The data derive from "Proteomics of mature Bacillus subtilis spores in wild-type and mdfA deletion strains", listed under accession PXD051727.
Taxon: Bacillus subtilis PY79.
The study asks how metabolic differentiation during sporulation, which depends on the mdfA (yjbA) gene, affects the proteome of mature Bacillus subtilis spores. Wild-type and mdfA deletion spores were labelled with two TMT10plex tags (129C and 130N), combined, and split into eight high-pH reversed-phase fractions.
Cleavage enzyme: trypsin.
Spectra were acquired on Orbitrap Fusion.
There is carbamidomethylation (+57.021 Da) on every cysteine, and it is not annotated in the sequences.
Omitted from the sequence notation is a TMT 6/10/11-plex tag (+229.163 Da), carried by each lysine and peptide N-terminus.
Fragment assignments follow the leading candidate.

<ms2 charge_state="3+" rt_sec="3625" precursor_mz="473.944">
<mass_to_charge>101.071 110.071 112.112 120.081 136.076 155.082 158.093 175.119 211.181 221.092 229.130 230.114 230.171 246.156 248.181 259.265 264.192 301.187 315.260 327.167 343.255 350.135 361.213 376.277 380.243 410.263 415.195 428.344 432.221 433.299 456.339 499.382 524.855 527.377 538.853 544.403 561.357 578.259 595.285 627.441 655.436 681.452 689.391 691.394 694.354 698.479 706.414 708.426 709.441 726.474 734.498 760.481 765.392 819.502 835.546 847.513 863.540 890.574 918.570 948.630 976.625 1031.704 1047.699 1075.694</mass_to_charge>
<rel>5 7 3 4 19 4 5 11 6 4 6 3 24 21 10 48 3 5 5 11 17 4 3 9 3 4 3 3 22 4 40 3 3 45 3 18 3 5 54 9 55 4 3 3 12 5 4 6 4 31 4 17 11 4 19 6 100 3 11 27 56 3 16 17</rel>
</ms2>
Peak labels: y1+ +R at 175.119 | y2+ +A at 246.156 | y4+ +GE at 432.221 | y5+ +Y at 595.285 | y6+ +V at 694.354 | y7+ +A at 765.392 | b1+ +L at 343.255 | b2+ +L at 456.339 | b3+ +A at 527.377 | b4+ +Q at 655.436 | b5+ +A at 726.474 | y1-NH3+ at 158.093 | y2-NH3+ at 229.130 | y4-NH3+ at 415.195 | y5-NH3+ at 578.259 | b5-NH3+ at 709.441 | a1+ at 315.260 | a2+ at 428.344 | a3+ at 499.382 | a4+ at 627.441 | a5+ at 698.479 | int YG at 221.092 | int YGE at 350.135 | immonium Q at 101.071 | immonium Y at 136.076 | tag ion at 230.171
Ranking:
1. LLAQAVYGEAR	99%
PTMs: only the fixed ones; Elemental formula: C61[13C]4H107N16[15N]O18; Monoisotopic mass: 1418.8085 Da; Backbone bonds with an ion: 9 of 10